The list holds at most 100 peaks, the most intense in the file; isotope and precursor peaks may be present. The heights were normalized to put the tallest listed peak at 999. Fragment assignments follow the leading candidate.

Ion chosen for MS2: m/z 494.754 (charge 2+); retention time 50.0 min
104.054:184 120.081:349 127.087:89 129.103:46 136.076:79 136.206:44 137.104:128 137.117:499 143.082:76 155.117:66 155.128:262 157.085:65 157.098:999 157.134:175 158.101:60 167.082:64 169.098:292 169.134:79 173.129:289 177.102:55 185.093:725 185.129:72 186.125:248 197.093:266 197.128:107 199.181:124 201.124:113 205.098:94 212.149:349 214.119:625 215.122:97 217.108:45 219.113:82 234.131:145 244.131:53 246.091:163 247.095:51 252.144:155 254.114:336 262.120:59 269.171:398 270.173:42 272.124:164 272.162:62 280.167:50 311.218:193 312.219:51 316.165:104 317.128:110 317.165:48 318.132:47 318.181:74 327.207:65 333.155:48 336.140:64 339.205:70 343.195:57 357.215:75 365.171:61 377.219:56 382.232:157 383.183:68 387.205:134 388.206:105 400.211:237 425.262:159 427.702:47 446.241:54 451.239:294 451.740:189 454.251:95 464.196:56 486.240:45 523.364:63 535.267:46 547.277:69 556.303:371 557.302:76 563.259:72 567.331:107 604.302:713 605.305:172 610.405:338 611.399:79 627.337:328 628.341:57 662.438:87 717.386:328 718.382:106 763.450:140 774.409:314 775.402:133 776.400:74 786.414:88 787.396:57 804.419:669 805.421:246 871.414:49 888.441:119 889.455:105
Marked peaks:
imm M: 104.054
imm F: 120.081
y1-H2O: 137.117
y1: 155.128
a2: 157.098
a2 13C: 158.101
b2-H2O: 167.082
SI-CO internal: 173.129
GF-CO internal: 177.102
b2: 185.093
SI internal: 201.124
GF internal: 205.098
a3: 244.131
MN internal: 246.091
MN internal 13C: 247.095
y2-NH3: 252.144
b3-H2O: 254.114
y2: 269.171
y2 13C: 270.173
b3: 272.124
IGF internal: 318.181
GFM internal: 336.140
y3-NH3: 383.183
y3: 400.211
y8 2+: 451.239
y8 2+ 13C: 451.740
parent-NH3 2+: 486.240
y4: 547.277
y5: 604.302
y5 13C: 605.305
y6: 717.386
y7-H2O: 786.414
y7-NH3: 787.396
y7: 804.419
y7 13C: 805.421
Top candidate: SPSIGFMNK[Label:13C(6)15N(2)]
Probability: 99%
Theoretical neutral mass: 987.4939 Da | Share of listed intensity explained: 51% | Bonds covered: 8 of 8 | From protein: Ubiquitin-conjugating enzyme E2 H (UBE2H, P62256) | Residues: 65-73 | Organism: Homo sapiens

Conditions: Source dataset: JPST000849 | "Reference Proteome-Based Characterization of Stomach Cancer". Species: Homo sapiens. Recorded for this sample: strain: MKN-74; material: cells; health: stomach cancer; fraction: fraction 7. The sample was digested using trypsin. The spectra come from Q Exactive, and fragmentation was by HCD.